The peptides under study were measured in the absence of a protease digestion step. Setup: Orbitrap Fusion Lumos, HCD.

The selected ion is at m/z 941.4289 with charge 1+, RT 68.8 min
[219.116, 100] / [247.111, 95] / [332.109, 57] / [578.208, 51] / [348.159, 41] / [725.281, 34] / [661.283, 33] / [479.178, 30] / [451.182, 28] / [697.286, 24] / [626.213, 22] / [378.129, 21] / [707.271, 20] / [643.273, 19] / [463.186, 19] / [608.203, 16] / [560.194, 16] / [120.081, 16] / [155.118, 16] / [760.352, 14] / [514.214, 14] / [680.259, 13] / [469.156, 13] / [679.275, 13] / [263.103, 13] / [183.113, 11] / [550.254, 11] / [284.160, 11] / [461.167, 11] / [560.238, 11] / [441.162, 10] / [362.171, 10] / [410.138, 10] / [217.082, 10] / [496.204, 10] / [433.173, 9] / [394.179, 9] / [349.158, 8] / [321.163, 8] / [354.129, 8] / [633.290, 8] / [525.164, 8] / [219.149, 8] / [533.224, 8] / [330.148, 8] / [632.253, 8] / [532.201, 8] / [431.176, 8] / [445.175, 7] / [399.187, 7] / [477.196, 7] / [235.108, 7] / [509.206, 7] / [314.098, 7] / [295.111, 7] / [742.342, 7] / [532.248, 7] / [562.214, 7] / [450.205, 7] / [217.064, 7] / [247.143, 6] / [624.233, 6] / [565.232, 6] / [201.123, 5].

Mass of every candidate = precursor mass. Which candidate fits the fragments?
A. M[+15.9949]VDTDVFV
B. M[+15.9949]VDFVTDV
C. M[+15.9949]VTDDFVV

Answer: C

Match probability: 99%
Annotation:
ion	m/z
b2	247.111
b3	348.159
b4	463.186
b5	578.208
b6	725.281
b2-CH4SO	183.113
b3-CH4SO	284.160
b4-CH4SO	399.187
b4-H2O	445.175
b5-CH4SO	514.214
b6-CH4SO	661.283
b6-H2O	707.271
b7-CH4SO	760.352
a2	219.116
a6	697.286
TDD-H2O internal	314.098
TDD internal	332.109
DFV internal	362.171
DDF internal	378.129
VTDD internal	431.176
DDFV internal	477.196
TDDF internal	479.178
immonium F	120.081